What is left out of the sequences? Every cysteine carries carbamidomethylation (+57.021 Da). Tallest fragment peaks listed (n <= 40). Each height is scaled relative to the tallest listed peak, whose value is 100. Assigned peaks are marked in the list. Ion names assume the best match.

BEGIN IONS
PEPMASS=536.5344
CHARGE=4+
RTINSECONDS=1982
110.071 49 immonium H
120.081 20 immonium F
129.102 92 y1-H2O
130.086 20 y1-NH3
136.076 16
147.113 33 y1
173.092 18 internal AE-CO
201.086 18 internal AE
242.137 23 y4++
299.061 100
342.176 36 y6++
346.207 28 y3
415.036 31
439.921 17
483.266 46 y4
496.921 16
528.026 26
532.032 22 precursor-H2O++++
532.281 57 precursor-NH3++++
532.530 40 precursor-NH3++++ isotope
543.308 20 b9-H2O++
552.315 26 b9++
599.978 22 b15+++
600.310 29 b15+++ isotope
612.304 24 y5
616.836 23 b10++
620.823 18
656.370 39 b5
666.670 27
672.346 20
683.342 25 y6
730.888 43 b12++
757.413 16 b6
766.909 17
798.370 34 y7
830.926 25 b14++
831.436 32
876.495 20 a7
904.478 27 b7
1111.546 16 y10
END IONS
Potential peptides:
  RKELETFKAELDAEHAQK	confident, 99%
Precursor mass error: +0.7 ppm; Backbone bonds with an ion: 12 of 17; Source protein: Dysbindin (DTNBP1, Q96EV8); Residues: 163-180; Organism: Homo sapiens; Order taken from the database: R1-E5, A16-Q17

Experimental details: Sample source (organism): Homo sapiens. Cleavage enzyme: trypsin. The technique used to fragment the peptides was HCD.